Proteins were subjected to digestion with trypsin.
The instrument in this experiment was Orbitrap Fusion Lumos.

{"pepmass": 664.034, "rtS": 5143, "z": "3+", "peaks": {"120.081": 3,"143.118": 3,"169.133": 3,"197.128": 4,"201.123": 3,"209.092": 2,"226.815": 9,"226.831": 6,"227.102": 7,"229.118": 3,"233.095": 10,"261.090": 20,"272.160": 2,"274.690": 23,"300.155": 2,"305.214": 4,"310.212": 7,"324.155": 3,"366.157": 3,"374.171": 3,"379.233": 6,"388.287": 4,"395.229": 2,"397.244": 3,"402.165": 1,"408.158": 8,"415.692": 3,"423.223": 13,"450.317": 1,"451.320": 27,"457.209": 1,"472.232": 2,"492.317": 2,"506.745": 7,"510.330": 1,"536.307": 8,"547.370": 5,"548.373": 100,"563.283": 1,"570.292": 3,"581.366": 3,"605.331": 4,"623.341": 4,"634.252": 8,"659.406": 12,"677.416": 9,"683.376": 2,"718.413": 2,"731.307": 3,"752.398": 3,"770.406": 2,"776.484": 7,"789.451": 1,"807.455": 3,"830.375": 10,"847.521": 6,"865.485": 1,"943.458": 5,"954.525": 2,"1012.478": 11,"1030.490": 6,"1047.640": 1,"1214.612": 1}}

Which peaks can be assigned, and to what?
y1 +K(+304.21) 451.320; y2 +P 548.373; y2(2+) 274.690; y3 +E 677.416; y4 +V 776.484; y5 +A 847.521; y7 +SI 1047.640; b2 +ME 261.090; b3 +F 408.158; b5 +PE 634.252; b6 +P 731.307; b7 +V 830.375; b8 +I 943.458; b9 +S 1030.490; b11 +IA 1214.612; y3-H2O 659.406; b9-H2O 1012.478; a2 233.095; PV-CO internal 169.133; PV internal 197.128; IS internal 201.123; PE-H2O internal 209.092; PE internal 227.102; VE internal 229.118; SIA internal 272.160; AVE internal 300.155; PVI internal 310.212; PEP internal 324.155; EFP internal 374.171; PVIS internal 397.244; PEPV internal 423.223; PVISI internal 510.330; PEPVI internal 536.307; PVISIA internal 581.366; PEPVIS internal 623.341; imm F 120.081; whole tag 305.214

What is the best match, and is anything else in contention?
MEFPEPVISIAVEPK(+304.21)
Assignment confidence: confident, 99%

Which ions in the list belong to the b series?
b2, b3, b5, b6, b7, b8, b9 and b11.